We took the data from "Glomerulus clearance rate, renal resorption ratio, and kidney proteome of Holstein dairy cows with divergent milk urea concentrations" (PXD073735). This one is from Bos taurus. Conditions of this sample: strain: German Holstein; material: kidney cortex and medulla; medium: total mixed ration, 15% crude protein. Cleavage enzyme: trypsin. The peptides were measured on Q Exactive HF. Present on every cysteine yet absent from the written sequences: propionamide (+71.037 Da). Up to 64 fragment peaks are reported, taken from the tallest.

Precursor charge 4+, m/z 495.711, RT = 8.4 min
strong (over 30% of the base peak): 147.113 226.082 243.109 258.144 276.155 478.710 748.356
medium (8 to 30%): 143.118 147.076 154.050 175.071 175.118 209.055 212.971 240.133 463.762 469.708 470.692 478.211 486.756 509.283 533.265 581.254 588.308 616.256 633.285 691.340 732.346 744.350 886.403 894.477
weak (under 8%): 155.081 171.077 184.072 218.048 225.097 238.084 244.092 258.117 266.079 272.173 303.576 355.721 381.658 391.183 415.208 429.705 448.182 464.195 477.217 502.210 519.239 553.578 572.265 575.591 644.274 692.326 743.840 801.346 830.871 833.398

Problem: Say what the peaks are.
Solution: 147.11 (y(1)), 276.16 (y(2)), 391.18 (y(3)), 519.24 (y(4)), 633.29 (y(5)), 732.35 (y(6)), 833.40 (y(7)), 743.84 (y(13)^2+), 801.35 (y(14)^2+), 553.58 (y(15)^3+), 175.07 (b(2)), 258.14 (y(2)-H2O), 502.21 (y(4)-NH3), 616.26 (y(5)-NH3), 147.08 (a(2))

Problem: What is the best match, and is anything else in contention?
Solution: SSM(ox)GDSDGKHETVNQDEK
Chance of being right: 99%

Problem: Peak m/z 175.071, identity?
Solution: For m/z 175.071, the assignment is b(2): the first 2 residues (SS), charge 1+.

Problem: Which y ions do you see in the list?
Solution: y1, y2, y3, y4, y5, y6, y7, y13, y14 and y15.

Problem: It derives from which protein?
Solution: Ephrin-B1 (EFNB1, A0A3Q1MMC0), residues 200 to 217.

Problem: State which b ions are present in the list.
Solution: b2.